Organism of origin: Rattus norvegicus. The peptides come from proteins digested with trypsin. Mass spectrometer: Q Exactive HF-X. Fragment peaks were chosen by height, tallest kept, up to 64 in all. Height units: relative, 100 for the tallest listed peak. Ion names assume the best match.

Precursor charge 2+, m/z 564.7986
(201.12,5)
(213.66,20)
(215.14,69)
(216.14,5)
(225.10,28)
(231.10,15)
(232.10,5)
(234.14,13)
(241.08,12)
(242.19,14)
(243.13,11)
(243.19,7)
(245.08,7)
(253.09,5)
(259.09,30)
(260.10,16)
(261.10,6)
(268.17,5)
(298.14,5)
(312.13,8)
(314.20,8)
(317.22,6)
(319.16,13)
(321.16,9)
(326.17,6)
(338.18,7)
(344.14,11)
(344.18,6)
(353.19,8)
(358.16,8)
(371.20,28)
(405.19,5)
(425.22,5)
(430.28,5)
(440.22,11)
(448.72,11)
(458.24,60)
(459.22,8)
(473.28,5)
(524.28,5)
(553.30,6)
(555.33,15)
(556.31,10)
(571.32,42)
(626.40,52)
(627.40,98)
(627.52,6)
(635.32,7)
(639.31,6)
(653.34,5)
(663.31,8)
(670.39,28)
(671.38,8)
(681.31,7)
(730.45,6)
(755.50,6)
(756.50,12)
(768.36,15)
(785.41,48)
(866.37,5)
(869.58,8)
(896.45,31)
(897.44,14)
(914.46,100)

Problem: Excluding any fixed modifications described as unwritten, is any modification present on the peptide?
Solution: None to report.

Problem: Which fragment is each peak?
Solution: 371.20 (y3), 458.24 (y4), 571.32 (y5), 670.39 (y6), 785.41 (y7), 914.46 (y8), 215.14 (b2), 344.18 (b3), 353.19 (y3-18), 440.22 (y4-18), 553.30 (y5-18), 896.45 (y8-18), 897.44 (y8-17), 448.72 (y8-18^2), 326.17 (b3-18), 653.34 (b6-18), 225.10 (SH internal), 312.13 (SHS internal), 338.18 (ISH internal), 358.16 (LED internal)

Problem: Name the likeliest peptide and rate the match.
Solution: TLEDVISHSK [99%]

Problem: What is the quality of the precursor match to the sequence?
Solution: The mass error is +0.3 ppm, as the calculated m/z is 564.7984.

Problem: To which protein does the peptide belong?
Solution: IQ motif containing GTPase activating protein 2 (Iqgap2, A0A8I6AM38), residues 841 to 850.

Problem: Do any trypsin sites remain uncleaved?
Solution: None present.

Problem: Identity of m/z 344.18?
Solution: m/z 344.18 is due to b3, that is, the first 3 residues (TLE), charge 1+.